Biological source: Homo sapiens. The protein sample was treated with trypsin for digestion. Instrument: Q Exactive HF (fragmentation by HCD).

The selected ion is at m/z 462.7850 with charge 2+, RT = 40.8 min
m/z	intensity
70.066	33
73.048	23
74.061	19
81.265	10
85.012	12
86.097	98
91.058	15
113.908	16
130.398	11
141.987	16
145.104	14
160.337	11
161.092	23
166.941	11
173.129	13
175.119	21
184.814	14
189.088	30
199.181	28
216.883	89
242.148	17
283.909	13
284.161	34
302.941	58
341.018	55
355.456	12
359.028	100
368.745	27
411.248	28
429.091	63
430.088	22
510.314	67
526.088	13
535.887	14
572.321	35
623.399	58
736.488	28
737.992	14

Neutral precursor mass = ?
(m/z − 1.00728) × 2 = 923.555 Da.

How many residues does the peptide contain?
Peptide length = 8 residues.

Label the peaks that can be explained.
175.119 y1 +R | 411.248 y3 +HV | 510.314 y4 +V | 623.399 y5 +I | 736.488 y6 +L | 368.745 y6^2 | 189.088 b2 +TS | 284.161 b3-18 | 74.061 a1 | 161.092 a2 | 86.097 imm. L/I

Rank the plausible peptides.
TSLIVHVR - high, 99%

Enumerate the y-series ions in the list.
y1, y3, y4, y5 and y6.